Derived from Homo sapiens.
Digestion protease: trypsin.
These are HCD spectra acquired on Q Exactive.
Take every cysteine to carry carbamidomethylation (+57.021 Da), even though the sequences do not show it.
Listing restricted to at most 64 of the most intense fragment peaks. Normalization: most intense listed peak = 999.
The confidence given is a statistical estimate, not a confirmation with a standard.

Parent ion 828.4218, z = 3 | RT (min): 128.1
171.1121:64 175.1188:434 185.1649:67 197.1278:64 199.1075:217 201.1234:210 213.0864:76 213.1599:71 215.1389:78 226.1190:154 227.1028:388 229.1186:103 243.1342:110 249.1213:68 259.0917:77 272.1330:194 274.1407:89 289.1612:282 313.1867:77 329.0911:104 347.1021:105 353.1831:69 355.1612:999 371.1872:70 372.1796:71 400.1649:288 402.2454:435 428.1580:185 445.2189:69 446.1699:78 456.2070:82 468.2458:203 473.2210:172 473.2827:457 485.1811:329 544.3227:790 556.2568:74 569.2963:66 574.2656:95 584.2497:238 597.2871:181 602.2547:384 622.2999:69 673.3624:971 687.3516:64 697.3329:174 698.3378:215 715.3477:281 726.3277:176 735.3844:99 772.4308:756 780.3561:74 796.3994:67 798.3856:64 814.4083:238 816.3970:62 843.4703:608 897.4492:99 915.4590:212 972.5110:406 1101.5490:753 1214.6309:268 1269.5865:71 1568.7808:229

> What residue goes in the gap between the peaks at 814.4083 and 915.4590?
The peaks are 101.0507 apart, matching threonine (T) with residue mass 101.0477.

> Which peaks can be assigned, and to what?
mz,ion
171.1121,int. AV
175.1188,y1
185.1649,int. VI-CO
199.1075,int. TP
201.1234,int. VT
213.1599,int. VI
215.1389,int. IE-CO
227.1028,int. PE
229.1186,int. VE
243.1342,int. IE
259.0917,int. EE
272.1330,y2-NH3
289.1612,y2
313.1867,int. GVGV
329.0911,b3-H2O
347.1021,b3
355.1612,int. PEQ
402.2454,y3
428.1580,b4-H2O
446.1699,b4
456.2070,int. TPEQ
468.2458,int. PEQI
473.2827,y4
485.1811,b5-H2O
544.3227,y5
574.2656,a6
584.2497,b6-H2O
597.2871,int. PEQIE
602.2547,b6
673.3624,y6
687.3516,a7
697.3329,b7-H2O
715.3477,b7
726.3277,int. PEQIEE
772.4308,y7
796.3994,b8-H2O
814.4083,b8
843.4703,y8
897.4492,b9-H2O
915.4590,b9
972.5110,y9
1101.5490,y10
1214.6309,y11
1568.7808,y14

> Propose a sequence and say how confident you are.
{"ECGVGVIVTPEQIEEAVEAAINR": 0.99}